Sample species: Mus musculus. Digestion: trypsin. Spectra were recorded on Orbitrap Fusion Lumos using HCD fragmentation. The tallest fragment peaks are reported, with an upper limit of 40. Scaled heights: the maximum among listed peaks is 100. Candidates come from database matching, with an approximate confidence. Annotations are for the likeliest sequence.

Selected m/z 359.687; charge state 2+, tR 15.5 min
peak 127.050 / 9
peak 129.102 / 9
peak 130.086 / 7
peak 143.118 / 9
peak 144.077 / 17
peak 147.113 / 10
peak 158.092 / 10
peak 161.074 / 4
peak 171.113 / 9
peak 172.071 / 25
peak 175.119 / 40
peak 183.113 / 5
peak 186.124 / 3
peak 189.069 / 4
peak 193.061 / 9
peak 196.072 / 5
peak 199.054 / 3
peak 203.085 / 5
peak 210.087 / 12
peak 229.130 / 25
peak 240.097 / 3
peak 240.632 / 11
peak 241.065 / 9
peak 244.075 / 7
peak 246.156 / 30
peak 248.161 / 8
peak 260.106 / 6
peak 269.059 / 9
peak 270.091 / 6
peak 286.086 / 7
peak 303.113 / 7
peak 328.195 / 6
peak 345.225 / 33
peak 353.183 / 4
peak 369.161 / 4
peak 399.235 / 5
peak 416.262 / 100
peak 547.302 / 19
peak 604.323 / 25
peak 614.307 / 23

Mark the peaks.
y1+ +R 175.119
y2+ +A 246.156
y3+ +V 345.225
y4+ +A 416.262
y5+ +M 547.302
y6+ +G 604.323
b2+ +NG 172.071
b3+ +M 303.113
y1-NH3+ 158.092
y2-NH3+ 229.130
y3-NH3+ 328.195
y4-NH3+ 399.235
b3-NH3+ 286.086
a2+ 144.077
int(AV-CO) 143.118
int(GM-CO) 161.074
int(AV) 171.113
int(GM) 189.069
int(MA) 203.085
int(GMA) 260.106

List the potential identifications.
NGMAVAR
Probability correct: 0.99

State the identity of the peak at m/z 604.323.
For m/z 604.323, the assignment is y6+: the last 6 residues (GMAVAR), charge 1+.

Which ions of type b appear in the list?
b2 and b3.

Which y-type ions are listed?
y1, y2, y3, y4, y5 and y6.

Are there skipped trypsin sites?
No missed sites.